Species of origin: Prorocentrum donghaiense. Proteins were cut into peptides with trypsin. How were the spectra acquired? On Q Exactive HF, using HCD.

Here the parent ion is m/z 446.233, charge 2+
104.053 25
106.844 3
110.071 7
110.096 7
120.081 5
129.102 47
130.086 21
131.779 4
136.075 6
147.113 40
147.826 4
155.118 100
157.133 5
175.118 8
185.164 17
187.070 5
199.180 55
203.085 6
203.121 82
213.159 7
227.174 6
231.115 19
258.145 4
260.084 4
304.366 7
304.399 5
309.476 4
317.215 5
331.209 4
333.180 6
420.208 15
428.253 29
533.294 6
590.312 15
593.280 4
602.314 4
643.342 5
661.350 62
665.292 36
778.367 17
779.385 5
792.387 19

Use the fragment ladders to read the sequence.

For precursor m/z 446.233 and charge 2+: neutral mass 890.451 Da.

y series, C-terminal end first, starting from the mass of water plus a proton (19.018):
y1 147.113: +128.095 = K
y ion 333.180: +186.067 = a gap that may be W, or A + D, or E + G (this step gives no order)
y ion 420.208: +87.028 = S
y ion 533.294: +113.086 = L/I
y ion 590.312: +57.018 = G
y ion 661.350: +71.038 = A
y ion 792.387: +131.037 = M
Last y ion to MH+: 99.07 = V

From these steps alone: VMAGLS[186.067]K. Any L could be I.

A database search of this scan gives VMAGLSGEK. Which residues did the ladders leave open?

Gap 186.067 -> GE (186.064)
Calculated mass 890.453 Da; observed 890.451 Da.

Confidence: almost certain
Assignments: 203.121: a2 | 661.350: y7 | 129.102: y1-H2O | 147.113: y1 | 104.053: immonium M | 130.086: y1-NH3 | 792.387: y8 | 231.115: b2 | 590.312: y6 | 420.208: y4 | 533.294: y5 | 333.180: y3 | 203.085: internal-MA | 187.070: internal-GE | 643.342: y7-H2O | 258.145: y2-H2O